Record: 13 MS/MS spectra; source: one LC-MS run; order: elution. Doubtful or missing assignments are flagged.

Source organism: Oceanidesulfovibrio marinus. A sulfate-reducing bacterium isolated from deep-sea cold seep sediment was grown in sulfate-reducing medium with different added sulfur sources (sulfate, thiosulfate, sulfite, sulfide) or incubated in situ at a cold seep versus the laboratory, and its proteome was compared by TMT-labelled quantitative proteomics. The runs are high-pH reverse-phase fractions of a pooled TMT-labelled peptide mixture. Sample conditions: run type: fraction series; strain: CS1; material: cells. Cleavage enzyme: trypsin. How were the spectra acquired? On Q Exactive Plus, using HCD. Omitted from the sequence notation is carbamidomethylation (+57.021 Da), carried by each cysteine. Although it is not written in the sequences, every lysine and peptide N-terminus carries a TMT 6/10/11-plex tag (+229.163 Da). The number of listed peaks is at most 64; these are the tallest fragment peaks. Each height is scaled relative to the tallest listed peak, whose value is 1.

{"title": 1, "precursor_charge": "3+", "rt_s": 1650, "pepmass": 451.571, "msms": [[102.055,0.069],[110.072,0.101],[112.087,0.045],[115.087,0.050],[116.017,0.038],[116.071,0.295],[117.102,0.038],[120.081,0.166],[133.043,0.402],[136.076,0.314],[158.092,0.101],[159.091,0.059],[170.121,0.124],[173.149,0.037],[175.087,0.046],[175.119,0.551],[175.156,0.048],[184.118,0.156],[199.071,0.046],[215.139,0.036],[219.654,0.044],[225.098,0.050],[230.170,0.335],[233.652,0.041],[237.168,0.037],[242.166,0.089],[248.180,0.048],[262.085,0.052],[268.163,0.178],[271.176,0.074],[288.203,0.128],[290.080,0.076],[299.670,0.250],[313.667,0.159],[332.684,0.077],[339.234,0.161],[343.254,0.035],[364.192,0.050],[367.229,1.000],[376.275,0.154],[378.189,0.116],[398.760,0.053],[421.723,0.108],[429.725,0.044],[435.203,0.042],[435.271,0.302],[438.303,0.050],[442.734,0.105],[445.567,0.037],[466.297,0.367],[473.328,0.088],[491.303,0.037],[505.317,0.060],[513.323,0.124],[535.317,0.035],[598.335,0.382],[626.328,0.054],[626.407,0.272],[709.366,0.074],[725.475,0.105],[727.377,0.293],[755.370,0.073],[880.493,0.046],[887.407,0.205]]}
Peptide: HVCEYFLR, 99%
Share of listed intensity explained: 70%
Bonds covered: 7 of 7
Peptide ends: one end was not made by the enzyme
Matched peaks:
102.055: immonium E
110.072: immonium H
112.087: immonium R-NH3
120.081: immonium F
133.043: immonium C(cam)
136.076: immonium Y
158.092: y1-NH3
175.119: y1
184.118: b1++
230.170: whole tag
233.652: b2++
262.085: internal CE-CO
271.176: y2-NH3
288.203: y2
290.080: internal CE
299.670: y4++
313.667: b3++
339.234: a1
364.192: y5++
367.229: b1
378.189: b4++
435.203: y6-H2O++
435.271: y3
438.303: a2
445.567: parent-H2O+++
466.297: b2
598.335: y4
626.328: b3
709.366: y5-H2O
727.377: y5
755.370: b4
887.407: y6

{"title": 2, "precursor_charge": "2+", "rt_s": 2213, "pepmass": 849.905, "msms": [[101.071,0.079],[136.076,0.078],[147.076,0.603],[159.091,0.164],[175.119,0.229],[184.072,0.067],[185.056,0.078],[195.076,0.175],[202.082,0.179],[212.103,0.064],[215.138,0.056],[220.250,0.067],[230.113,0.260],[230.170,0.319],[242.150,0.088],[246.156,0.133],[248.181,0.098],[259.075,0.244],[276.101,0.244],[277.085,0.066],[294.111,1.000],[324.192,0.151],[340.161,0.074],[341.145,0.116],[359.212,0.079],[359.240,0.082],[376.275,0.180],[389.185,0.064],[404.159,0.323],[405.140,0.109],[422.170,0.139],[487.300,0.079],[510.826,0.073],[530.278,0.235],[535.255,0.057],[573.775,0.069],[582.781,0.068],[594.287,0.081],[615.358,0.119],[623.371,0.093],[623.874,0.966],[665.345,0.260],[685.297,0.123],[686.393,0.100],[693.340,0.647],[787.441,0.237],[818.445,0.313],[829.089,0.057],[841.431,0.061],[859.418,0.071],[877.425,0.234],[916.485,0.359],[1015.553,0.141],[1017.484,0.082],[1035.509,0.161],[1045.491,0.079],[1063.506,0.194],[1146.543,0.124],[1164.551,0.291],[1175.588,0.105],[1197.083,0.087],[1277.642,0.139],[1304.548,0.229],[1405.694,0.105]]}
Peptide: EGNYPSWTLQM[Oxidation]Q, 99%
Share of listed intensity explained: 53%
Bonds covered: 9 of 11
Peptide ends: one end was not made by the enzyme
Matched peaks:
101.071: immonium Q
136.076: immonium Y
147.076: y1
159.091: immonium W
230.113: y2-CH4SO
230.170: whole tag
276.101: y2-H2O
277.085: y2-NH3
294.111: y2
359.212: b1
389.185: internal LQM[Oxidation]
404.159: y3-H2O
405.140: y3-NH3
422.170: y3
530.278: b3
535.255: y4
665.345: a4
693.340: b4
859.418: b6-H2O
877.425: b6
1035.509: a7
1045.491: b7-H2O
1063.506: b7
1146.543: b8-H2O
1164.551: b8
1277.642: b9
1405.694: b10

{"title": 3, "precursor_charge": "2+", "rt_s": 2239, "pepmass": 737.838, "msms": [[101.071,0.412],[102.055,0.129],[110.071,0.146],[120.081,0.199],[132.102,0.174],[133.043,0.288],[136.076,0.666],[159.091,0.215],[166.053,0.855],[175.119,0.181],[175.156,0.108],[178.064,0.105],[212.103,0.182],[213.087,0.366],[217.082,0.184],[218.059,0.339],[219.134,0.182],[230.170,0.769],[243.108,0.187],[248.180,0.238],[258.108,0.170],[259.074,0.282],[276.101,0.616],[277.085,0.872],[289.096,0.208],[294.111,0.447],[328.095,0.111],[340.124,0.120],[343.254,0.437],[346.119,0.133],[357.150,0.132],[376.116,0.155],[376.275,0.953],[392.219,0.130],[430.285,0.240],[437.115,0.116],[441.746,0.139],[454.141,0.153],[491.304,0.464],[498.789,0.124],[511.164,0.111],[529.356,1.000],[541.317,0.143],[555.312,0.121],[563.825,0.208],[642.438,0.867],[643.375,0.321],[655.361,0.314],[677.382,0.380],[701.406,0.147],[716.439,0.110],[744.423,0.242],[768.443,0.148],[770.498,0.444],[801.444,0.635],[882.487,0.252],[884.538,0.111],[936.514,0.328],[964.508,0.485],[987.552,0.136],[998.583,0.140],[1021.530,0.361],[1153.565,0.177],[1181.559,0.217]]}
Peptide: LWNTGYGCQM[Oxidation], 99%
Share of listed intensity explained: 46%
Bonds covered: 8 of 9
Peptide ends: one end was not made by the enzyme
Matched peaks:
101.071: immonium Q
102.055: y1-CH4SO
133.043: immonium C(cam)
136.076: immonium Y
159.091: immonium W
166.053: y1
230.170: whole tag
276.101: y2-H2O
277.085: y2-NH3
294.111: y2
343.254: b1
346.119: internal GCQ
437.115: y3-NH3
454.141: y3
511.164: y4
643.375: b3
744.423: b4
801.444: b5
936.514: a6
964.508: b6
1021.530: b7
1153.565: a8
1181.559: b8

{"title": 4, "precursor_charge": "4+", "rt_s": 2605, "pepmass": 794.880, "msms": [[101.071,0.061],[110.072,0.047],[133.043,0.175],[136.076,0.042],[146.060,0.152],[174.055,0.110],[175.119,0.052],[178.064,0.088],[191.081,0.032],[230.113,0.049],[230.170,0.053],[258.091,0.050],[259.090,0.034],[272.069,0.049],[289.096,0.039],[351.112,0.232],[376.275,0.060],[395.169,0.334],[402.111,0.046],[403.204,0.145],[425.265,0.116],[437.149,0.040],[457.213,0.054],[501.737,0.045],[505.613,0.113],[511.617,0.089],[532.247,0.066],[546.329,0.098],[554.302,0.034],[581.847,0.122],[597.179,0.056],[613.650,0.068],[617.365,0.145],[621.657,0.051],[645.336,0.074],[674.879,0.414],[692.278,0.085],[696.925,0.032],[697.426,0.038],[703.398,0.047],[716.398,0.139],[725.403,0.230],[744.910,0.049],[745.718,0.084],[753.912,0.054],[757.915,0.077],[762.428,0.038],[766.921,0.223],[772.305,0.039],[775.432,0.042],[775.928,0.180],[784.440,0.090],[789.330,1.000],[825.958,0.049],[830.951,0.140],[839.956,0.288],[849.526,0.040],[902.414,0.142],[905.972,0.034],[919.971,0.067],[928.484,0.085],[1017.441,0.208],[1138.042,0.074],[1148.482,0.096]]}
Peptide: KFDIEAADTTQCW[Trp->Kynurenin]MDIPCEGGNR, 90%
Share of listed intensity explained: 74%
Bonds covered: 17 of 22
Protein match: Adenylyl-sulfate reductase subunit beta (aprB, A0A6P1ZM66)
Matched peaks:
101.071: immonium Q
133.043: immonium C(cam)
175.119: y1
230.113: internal TQ
230.170: whole tag
258.091: internal PC
289.096: internal QC
351.112: internal CW[Trp->Kynurenin]
395.169: y7++
403.204: y4
425.265: b3++
437.149: internal W[Trp->Kynurenin]MD
457.213: internal MDIP
532.247: y5
546.329: b5++
581.847: b6++
597.179: internal CW[Trp->Kynurenin]MD
617.365: b7++
674.879: b8++
692.278: y6
716.398: b9-H2O++
725.403: b9++
766.921: b10-H2O++
772.305: y7-NH3
775.928: b10++
789.330: y7
830.951: b11-H2O++
839.956: b11++
849.526: b3
902.414: y8
919.971: b12++
1017.441: y9
1138.042: b15++
1148.482: y10

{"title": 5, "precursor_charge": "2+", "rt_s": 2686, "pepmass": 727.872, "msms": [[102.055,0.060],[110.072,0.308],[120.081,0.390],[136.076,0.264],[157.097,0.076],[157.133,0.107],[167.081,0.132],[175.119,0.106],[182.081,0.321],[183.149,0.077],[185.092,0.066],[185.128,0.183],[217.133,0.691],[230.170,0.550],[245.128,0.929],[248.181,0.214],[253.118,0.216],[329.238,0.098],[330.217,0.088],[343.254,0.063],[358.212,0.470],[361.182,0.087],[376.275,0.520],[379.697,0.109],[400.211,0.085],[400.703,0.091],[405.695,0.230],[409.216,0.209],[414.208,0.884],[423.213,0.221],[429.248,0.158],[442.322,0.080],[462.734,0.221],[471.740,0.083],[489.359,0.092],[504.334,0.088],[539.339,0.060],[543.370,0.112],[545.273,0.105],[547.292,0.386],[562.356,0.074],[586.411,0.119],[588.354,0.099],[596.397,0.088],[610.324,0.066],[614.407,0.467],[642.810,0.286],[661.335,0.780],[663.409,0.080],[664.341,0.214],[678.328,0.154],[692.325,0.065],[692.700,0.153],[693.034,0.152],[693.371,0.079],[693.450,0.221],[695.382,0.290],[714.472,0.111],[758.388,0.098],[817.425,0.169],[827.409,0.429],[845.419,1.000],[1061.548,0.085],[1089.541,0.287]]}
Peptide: TTDNPSPFLAY, 99%
Share of listed intensity explained: 38%
Bonds covered: 7 of 10
Peptide ends: one end was not made by the enzyme
Matched peaks:
120.081: immonium F
136.076: immonium Y
182.081: y1
230.170: whole tag
253.118: y2
358.212: internal PFL
429.248: internal PFLA
547.292: b3
610.324: y5
661.335: b4
758.388: b5
817.425: a6
827.409: b6-H2O
845.419: b6
1061.548: a8
1089.541: b8

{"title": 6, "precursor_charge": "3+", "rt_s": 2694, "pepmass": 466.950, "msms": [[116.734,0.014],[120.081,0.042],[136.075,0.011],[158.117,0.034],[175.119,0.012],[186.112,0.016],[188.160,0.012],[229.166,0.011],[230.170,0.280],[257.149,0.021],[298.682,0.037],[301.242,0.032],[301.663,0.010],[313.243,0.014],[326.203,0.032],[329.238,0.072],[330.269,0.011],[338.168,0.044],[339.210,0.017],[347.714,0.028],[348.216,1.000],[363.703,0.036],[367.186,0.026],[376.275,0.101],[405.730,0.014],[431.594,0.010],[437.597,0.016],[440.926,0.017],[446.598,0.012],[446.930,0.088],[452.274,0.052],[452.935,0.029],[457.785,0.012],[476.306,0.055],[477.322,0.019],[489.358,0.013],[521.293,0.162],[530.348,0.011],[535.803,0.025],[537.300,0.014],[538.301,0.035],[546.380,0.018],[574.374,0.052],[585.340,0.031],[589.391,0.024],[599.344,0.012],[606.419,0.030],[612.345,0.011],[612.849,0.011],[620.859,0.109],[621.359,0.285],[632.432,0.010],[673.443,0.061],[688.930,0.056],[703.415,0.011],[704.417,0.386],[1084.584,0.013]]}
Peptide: VFIDVPTK + a sodium ion in place of a proton (+21.982 Da) (site open), 40%
Matched peaks:
120.081: immonium F
230.170: whole tag
301.242: a1
329.238: b1
376.275: y1
405.730: y5++
476.306: b2
477.322: y2
535.803: y7++
574.374: y3
589.391: b3
673.443: y4

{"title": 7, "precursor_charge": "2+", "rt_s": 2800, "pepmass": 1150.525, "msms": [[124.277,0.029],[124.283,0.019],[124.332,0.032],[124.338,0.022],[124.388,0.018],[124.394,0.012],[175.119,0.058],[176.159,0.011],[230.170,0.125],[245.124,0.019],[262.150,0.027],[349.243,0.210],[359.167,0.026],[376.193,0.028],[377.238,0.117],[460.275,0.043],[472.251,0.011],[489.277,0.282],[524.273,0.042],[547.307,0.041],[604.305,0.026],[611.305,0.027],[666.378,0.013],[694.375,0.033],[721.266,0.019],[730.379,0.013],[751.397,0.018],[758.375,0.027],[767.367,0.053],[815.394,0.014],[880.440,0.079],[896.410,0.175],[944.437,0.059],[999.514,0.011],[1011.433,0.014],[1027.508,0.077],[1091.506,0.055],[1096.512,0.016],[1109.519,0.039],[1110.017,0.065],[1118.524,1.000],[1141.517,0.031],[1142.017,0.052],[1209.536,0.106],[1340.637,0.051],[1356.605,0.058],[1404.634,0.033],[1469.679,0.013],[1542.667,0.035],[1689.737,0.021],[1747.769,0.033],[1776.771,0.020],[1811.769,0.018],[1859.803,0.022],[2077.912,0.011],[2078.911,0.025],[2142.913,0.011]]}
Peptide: FM[Oxidation]SFGEFPTDEYDLNSR, 99%
Share of listed intensity explained: 91%
Bonds covered: 15 of 16
Protein match: Periplasmic [NiFe] hydrogenase large subunit (DQK91_07035, A0A6P1ZIP9)
Peptide ends: one end was not made by the enzyme
Matched peaks:
175.119: y1
230.170: whole tag
245.124: y2-NH3
262.150: y2
349.243: a1
359.167: y3-NH3
376.193: y3
377.238: b1
460.275: b2-CH4SO
472.251: y4-NH3
489.277: y4
524.273: b2
547.307: b3-CH4SO
604.305: y5
611.305: b3
694.375: b4-CH4SO
721.266: internal PTDEYD
730.379: a4
751.397: b5-CH4SO
758.375: b4
767.367: y6
815.394: b5
880.440: b6-CH4SO
896.410: y7
944.437: b6
1011.433: y8
1027.508: b7-CH4SO
1091.506: b7
1118.524: parent-CH4SO++
1141.517: parent-H2O++
1142.017: parent-NH3++
1209.536: y10
1340.637: b10-CH4SO
1356.605: y11
1404.634: b10
1469.679: b11-CH4SO
1542.667: y13
1689.737: y14
1747.769: b13-CH4SO
1776.771: y15
1811.769: b13
1859.803: y16-CH4SO

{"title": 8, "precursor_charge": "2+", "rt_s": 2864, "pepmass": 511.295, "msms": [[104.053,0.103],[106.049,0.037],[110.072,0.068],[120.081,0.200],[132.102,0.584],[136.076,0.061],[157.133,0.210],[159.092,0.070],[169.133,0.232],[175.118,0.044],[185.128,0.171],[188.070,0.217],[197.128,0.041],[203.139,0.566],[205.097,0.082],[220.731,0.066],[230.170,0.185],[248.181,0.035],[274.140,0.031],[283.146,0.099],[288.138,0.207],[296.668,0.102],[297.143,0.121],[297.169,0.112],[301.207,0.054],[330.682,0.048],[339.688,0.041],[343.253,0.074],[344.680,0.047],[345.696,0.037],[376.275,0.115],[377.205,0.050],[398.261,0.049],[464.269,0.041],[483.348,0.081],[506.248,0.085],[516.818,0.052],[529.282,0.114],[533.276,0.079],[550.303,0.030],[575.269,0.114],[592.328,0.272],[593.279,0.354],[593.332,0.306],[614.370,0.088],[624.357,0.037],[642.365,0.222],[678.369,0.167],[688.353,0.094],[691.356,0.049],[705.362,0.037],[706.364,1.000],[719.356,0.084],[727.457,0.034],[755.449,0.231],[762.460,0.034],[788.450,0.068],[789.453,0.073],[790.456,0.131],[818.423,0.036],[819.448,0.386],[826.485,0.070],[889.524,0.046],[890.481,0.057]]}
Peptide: M[Oxidation]ESILAL, 99%
Share of listed intensity explained: 53%
Bonds covered: 6 of 6
Peptide ends: one end was not made by the enzyme
Matched peaks:
104.053: immonium M
132.102: y1
185.128: y2-H2O
203.139: y2
230.170: whole tag
377.205: b1
506.248: b2
529.282: b3-CH4SO
575.269: b3-H2O
593.279: b3
642.365: b4-CH4SO
678.369: a4
688.353: b4-H2O
706.364: b4
755.449: b5-CH4SO
819.448: b5
826.485: b6-CH4SO
890.481: b6

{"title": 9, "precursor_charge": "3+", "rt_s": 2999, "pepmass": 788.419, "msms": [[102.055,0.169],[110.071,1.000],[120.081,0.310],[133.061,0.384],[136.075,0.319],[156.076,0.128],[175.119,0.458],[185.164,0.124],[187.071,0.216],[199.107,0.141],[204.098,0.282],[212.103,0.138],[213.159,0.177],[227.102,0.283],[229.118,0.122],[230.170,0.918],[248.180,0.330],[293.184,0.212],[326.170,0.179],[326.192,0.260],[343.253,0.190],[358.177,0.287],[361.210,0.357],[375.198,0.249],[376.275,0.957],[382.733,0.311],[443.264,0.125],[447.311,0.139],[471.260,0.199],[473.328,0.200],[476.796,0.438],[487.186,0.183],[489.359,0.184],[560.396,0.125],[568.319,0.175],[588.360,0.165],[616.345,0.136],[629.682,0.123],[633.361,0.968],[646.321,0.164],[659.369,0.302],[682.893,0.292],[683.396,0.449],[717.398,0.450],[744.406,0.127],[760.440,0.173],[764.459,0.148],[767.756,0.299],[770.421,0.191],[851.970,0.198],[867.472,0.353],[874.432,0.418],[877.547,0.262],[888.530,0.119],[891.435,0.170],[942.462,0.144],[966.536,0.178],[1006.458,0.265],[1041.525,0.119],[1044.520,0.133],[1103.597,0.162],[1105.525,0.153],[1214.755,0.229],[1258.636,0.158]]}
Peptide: NHVAILPLDDLSNAASEAVAN, 80%
Matched peaks:
102.055: immonium E
110.071: immonium H
133.061: y1
187.071: y2-NH3
204.098: y2
230.170: whole tag
326.170: internal PLD
326.192: b4++
382.733: b5++
633.361: b4-H2O
659.369: b10++
764.459: b5
851.970: b14++
877.547: b6

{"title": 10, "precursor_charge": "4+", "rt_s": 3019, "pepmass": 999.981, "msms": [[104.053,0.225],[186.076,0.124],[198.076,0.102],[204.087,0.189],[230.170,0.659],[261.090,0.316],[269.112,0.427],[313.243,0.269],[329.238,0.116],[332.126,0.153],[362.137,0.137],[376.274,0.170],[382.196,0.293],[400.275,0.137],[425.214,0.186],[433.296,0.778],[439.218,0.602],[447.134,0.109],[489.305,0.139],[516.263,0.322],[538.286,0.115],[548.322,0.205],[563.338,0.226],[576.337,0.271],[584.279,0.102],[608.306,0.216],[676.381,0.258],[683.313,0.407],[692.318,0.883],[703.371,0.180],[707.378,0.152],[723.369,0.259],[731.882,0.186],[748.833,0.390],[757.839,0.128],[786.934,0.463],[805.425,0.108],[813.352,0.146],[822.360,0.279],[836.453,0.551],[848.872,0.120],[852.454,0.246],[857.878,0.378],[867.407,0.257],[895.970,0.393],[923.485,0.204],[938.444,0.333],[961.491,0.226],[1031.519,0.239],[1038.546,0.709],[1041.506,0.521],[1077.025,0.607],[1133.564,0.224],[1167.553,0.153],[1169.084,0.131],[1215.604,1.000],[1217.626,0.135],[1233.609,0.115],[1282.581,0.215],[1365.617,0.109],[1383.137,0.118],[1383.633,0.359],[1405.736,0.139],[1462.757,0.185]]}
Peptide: VAYCISDEDTM[Oxidation]EAIACMSMKPSPEEGADGK isolated at M+1, 90%
Share of listed intensity explained: 56%
Bonds covered: 25 of 29
Protein match: Beta sliding clamp (DQK91_03980, A0A6P1ZNG6)
Matched peaks:
104.053: immonium M
230.170: whole tag
329.238: b1
376.274: y1
400.275: b2
433.296: y2
447.134: internal SDED
489.305: internal MK
516.263: y8++
548.322: y3
563.338: b3
576.337: internal SMK
608.306: y10++
676.381: y5
707.378: internal MSMK
723.369: b4
786.934: y11++
805.425: y6
836.453: b5
852.454: y12++
895.970: y13++
923.485: b6
961.491: y14++
1031.519: y8
1041.506: y15++
1077.025: y16++
1133.564: y17++
1167.553: b8
1169.084: y18++
1215.604: y10
1233.609: y19++
1282.581: b9
1365.617: b10-H2O
1383.633: b10

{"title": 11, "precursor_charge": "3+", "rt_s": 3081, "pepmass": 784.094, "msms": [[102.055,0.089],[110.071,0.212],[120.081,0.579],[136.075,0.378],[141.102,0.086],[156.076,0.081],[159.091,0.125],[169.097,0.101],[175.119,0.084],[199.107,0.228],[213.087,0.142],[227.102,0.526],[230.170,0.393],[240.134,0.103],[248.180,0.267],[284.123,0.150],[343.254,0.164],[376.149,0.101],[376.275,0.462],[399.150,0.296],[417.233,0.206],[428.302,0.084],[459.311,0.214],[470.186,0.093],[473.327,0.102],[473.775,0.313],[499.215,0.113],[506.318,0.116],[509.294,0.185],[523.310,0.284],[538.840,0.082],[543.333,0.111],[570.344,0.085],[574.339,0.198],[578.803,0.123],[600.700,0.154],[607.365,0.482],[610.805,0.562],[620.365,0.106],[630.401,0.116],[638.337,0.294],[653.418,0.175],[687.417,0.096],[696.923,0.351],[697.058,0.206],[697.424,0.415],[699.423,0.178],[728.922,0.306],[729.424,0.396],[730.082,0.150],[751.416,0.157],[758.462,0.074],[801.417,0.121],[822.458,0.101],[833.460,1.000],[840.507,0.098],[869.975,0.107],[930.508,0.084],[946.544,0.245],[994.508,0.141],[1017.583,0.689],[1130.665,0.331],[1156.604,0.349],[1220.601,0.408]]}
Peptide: IYTPEIALPEGDALDM[Oxidation]K, 99%
Share of listed intensity explained: 53%
Bonds covered: 13 of 16
Protein match: DUF4198 domain-containing protein (DQK91_18590, A0A6P1ZCS2)
Peptide ends: one end was not made by the enzyme
Matched peaks:
102.055: immonium E
136.075: immonium Y
230.170: whole tag
284.123: internal PEG
343.254: b1
376.275: y1
399.150: internal PEGD
459.311: y2-CH4SO
470.186: internal PEGDA
506.318: b2
523.310: y2
574.339: y3-CH4SO
578.803: y9-CH4SO++
607.365: b3
610.805: y9++
638.337: y3
751.416: y4
758.462: y5-CH4SO
822.458: y5
833.460: b5
930.508: y7-CH4SO
946.544: b6
994.508: y7
1017.583: b7
1130.665: b8
1156.604: y9-CH4SO
1220.601: y9

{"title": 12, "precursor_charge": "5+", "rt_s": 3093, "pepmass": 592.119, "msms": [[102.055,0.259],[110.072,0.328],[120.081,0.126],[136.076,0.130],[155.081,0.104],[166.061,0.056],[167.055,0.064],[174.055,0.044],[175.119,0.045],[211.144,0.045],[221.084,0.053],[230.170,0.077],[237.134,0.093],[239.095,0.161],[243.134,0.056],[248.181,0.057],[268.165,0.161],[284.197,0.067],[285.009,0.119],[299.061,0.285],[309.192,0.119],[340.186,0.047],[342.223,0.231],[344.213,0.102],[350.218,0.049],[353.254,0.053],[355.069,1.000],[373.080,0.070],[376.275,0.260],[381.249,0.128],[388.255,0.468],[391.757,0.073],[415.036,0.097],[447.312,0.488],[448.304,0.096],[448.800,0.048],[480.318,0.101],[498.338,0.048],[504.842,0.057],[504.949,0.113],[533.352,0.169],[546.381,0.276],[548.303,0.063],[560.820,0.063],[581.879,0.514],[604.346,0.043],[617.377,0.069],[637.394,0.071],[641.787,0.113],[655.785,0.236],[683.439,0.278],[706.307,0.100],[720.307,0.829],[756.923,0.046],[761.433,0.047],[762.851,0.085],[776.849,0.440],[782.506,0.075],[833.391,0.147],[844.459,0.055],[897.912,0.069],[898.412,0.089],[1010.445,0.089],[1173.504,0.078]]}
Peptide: NFGEW[Dioxidation]DYHEILEPGILVHVAK, 85%
Share of listed intensity explained: 70%
Bonds covered: 17 of 20
Protein match: Dissimilatory-type sulfite reductase subunit beta (dsrB, A0A6P1ZKV4)
Matched peaks:
102.055: immonium E
110.072: immonium H
120.081: immonium F
136.076: immonium Y
155.081: internal PG
230.170: whole tag
237.134: internal VH
243.134: internal EI
268.165: internal PGI
284.197: internal GIL
340.186: internal LEP
342.223: y4++
344.213: b1
350.218: internal LVH
376.275: y1
381.249: internal PGIL
388.255: y9+++
391.757: y5++
447.312: y2
448.304: y6++
480.318: internal PGILV
504.842: y7++
533.352: y8++
546.381: y3
548.303: b3
581.879: y9++
617.377: internal PGILVH
637.394: y10-H2O++
655.785: b8++
683.439: y4
720.307: b9++
776.849: b10++
782.506: y5
833.391: b11++
897.912: b12++
898.412: b12++ iso1
1010.445: b6
1173.504: b7

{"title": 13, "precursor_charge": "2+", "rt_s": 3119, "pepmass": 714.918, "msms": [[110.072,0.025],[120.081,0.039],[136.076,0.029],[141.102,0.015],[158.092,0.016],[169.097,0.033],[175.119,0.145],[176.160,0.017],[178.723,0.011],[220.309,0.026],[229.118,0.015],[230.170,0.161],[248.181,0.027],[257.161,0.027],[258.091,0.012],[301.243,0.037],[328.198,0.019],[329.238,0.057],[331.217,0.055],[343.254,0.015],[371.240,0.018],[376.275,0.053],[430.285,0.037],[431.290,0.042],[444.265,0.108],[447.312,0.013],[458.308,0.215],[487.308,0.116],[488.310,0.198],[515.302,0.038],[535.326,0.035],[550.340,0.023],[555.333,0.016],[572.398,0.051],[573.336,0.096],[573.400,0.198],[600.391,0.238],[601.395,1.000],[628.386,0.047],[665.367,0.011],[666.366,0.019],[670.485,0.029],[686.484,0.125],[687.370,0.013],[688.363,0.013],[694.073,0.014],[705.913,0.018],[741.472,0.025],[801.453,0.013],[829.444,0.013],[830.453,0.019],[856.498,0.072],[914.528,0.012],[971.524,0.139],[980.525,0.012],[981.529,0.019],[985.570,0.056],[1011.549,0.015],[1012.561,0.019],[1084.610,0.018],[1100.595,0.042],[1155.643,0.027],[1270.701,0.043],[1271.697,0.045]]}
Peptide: VN[Deamidated]ALLDDIAVR, 99%
Share of listed intensity explained: 42%
Bonds covered: 10 of 10
Protein match: Epoxyqueuosine reductase (DQK91_09475, A0A6P1ZHM7)
Matched peaks:
158.092: y1-NH3
175.119: y1
230.170: whole tag
257.161: y2-NH3
301.243: a1
328.198: y3-NH3
329.238: b1
444.265: b2
458.308: y4
487.308: a3
515.302: b3
573.336: y5
600.391: a4
628.386: b4
688.363: y6
705.913: parent-H2O++
741.472: b5
801.453: y7
856.498: b6
914.528: y8
971.524: b7
985.570: y9
1084.610: b8
1100.595: y10
1155.643: b9